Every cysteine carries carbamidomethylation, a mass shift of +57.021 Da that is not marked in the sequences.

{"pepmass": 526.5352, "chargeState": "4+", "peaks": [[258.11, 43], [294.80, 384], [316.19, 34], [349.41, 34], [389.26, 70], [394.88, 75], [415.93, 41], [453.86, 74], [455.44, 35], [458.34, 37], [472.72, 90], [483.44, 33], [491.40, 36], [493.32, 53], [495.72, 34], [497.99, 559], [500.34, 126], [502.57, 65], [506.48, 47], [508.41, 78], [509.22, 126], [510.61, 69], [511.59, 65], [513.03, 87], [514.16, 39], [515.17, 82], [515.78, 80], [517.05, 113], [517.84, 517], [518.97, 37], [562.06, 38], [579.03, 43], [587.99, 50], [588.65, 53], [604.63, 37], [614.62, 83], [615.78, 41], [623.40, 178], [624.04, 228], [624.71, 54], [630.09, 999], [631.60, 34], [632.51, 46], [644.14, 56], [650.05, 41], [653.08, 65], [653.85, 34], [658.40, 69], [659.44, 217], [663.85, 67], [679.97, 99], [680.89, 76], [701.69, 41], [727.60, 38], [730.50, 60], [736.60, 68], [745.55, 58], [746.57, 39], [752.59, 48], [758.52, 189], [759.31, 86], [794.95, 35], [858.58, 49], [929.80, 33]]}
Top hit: no reliable match
Observed mass: 2102.112 Da

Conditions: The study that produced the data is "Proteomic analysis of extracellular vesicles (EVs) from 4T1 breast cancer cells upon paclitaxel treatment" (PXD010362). Sample source (organism): Mus musculus. Mass spectrometer used: LTQ Orbitrap Elite. Low-resolution MS/MS; allow 0.5 m/z on fragment masses.